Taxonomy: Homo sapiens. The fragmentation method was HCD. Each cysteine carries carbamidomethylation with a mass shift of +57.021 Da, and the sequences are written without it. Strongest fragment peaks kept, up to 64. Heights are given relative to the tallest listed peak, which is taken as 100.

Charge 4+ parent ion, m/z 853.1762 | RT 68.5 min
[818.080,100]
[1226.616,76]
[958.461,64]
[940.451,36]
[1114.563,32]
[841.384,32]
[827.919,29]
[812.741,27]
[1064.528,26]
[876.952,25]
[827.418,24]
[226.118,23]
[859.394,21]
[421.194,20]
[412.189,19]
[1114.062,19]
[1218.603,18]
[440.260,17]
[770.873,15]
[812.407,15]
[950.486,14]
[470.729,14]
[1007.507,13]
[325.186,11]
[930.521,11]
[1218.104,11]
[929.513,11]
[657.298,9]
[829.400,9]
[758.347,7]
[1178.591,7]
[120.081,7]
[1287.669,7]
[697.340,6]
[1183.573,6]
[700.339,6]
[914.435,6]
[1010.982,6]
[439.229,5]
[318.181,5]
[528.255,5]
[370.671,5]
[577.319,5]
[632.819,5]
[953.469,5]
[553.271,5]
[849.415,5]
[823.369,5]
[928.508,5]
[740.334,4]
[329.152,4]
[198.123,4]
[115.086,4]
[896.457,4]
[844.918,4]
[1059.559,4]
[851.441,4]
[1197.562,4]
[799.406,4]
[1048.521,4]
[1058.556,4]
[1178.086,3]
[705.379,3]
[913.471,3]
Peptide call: HYNLETTVPQVNNFVIFEGFFAHQHRPPA
Probability: 99%
Modifications: none
Elemental formula: C159H225N43O42
Calculated mass: 3408.6792 Da
Precursor error: -1.0 ppm
Intensity explained: 82%
Protein match: Alpha-tubulin N-acetyltransferase 1 (ATAT1, Q5SQI0)
Residues: 170-198
Species: Homo sapiens
Measured neutral mass: 3408.676 Da
Peak assignments: 818.080 y21^3, 1226.616 y21^2, 958.461 b8, 940.451 b8-18, 1114.563 y19^2+i, 841.384 b7-18, 827.919 y14^2+i, 1064.528 y18^2, 876.952 y15^2, 827.418 y14^2, 226.118 int. PQ, 859.394 b7, 421.194 b7-18^2, 1114.062 y19^2, 1218.603 y21-17^2+i, 440.260 y4, 770.873 y13^2, 950.486 y16^2, 470.729 b8-18^2, 1007.507 y17^2, 325.186 int. VPQ, 1218.104 y21-17^2, 657.298 b5, 829.400 b14^2, 758.347 b6, 1178.591 y20^2+i, 120.081 immonium F, 697.340 y12^2, 1183.573 b10, 700.339 int. PQVNNF, 439.229 int. PQVN, 528.255 b4, 370.671 b6-18^2, 577.319 y5, 632.819 y11^2, 553.271 int. PQVNN, 740.334 b6-18, 329.152 b5^2, 198.123 int. PQ-28, 1178.086 y20^2, 705.379 y6, 913.471 y8